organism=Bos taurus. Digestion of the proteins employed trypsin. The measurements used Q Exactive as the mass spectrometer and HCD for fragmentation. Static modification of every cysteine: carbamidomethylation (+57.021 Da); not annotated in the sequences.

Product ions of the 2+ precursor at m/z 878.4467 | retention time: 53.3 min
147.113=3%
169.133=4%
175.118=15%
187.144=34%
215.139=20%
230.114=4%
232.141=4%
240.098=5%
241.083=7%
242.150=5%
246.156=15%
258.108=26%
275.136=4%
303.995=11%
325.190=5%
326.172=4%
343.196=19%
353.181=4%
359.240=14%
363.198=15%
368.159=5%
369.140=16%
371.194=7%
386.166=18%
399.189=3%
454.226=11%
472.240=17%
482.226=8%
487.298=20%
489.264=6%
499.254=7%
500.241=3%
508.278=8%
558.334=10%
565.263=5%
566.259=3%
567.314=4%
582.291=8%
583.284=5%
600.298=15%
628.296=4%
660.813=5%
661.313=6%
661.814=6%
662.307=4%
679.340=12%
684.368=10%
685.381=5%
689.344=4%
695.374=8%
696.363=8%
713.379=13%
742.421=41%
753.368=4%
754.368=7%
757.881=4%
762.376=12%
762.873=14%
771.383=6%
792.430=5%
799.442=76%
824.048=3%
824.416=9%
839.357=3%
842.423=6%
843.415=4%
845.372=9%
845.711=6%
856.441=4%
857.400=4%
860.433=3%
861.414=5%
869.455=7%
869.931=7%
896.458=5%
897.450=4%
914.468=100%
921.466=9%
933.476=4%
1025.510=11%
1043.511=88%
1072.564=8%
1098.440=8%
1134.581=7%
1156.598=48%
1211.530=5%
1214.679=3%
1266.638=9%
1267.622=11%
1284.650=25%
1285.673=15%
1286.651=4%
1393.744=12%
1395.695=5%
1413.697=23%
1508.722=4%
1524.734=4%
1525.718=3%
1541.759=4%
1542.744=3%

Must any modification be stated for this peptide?
Yes, the peptide carries deamidation on N8.

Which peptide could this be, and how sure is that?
{"TLQEQLEN[Deamidated]GPSAQLAR": "99%"}

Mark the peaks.
y1 175.12, y2 246.16, y3 359.24, y4 487.30, y5 558.33, y7 742.42, y8 799.44, y9 914.47, y10 1043.51, y11 1156.60, y12 1284.65, y13 1413.70, y14 1541.76, y14++ 771.38, b2 215.14, b3 343.20, b4 472.24, b5 600.30, b6 713.38, b7 842.42, y9-H2O 896.46, y9-NH3 897.45, y10-H2O 1025.51, y12-H2O 1266.64, y12-NH3 1267.62, y13-H2O 1395.70, y14-NH3 1524.73, y14-H2O++ 762.38, y14-NH3++ 762.87, b3-H2O 325.19, b3-NH3 326.17, b4-H2O 454.23, b5-H2O 582.29, b6-H2O 695.37, b6-NH3 696.36, b7-H2O 824.42, a2 187.14, precursor-NH3++ 869.93, QE-CO internal 230.11, QE-H2O internal 240.10, LQ internal 242.15, QE internal 258.11, LQE-H2O internal 353.18, QEQ-H2O internal 368.16, LQE internal 371.19, QEQ internal 386.17, LQEQ internal 499.25

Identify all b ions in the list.
b2, b3, b4, b5, b6 and b7.

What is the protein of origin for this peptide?
Ribosome binding protein 1 (RRBP1, F1MDC1), residues 934 to 949.

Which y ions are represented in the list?
y1, y2, y3, y4, y5, y7, y8, y9, y10, y11, y12, y13 and y14.